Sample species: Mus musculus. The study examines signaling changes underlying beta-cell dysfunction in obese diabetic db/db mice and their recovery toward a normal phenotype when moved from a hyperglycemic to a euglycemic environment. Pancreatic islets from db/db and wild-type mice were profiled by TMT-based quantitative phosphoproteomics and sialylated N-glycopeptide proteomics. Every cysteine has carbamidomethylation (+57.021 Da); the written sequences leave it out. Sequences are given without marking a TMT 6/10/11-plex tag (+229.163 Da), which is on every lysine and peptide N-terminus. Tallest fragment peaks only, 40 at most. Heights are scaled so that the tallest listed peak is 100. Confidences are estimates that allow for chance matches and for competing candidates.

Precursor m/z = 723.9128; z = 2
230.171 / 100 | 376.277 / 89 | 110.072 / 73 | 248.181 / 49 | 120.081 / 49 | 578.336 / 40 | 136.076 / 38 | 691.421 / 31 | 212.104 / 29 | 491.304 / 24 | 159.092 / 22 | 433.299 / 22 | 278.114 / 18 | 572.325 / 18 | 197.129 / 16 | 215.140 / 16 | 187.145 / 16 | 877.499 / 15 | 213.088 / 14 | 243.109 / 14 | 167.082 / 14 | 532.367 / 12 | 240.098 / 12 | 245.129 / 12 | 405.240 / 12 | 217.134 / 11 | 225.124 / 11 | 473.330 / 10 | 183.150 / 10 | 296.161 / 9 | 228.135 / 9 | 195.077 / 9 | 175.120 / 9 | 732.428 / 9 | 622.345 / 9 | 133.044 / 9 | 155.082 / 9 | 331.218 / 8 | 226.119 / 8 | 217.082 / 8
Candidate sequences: unassigned
Precursor neutral mass: 1445.811 Da